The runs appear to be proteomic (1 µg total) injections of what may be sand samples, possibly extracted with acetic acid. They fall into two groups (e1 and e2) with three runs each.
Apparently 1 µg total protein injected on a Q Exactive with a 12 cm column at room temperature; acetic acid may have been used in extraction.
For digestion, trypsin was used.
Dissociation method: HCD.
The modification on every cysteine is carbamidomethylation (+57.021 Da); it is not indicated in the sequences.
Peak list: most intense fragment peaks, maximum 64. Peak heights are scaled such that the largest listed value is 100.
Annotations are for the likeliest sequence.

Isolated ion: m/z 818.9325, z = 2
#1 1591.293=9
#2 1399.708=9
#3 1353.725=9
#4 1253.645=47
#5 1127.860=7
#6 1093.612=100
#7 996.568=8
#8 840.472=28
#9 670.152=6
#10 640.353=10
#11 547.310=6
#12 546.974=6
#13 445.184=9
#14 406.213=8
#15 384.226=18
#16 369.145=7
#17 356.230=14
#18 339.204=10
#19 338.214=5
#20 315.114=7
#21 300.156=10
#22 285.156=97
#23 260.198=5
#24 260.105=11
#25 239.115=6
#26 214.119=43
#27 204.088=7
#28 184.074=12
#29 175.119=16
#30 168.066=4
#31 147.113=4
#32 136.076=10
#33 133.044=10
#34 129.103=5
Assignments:
175.119 → y1+
640.353 → y5+
840.472 → y7+
996.568 → y9+
1093.612 → y10+
547.310 → y10++
1253.645 → y11+
214.119 → b2+
285.156 → b3+
384.226 → b4+
356.230 → a4+
260.105 → VC internal
315.114 → CPG internal
445.184 → NAVC internal
133.044 → immonium C(cam)
Putative peptide: VNAVCPGVTVTNLHR
Assignment confidence: 99%
Calculated monoisotopic mass: 1635.8515 Da
Precursor error: -0.6 ppm
Bond coverage: 8 of 14
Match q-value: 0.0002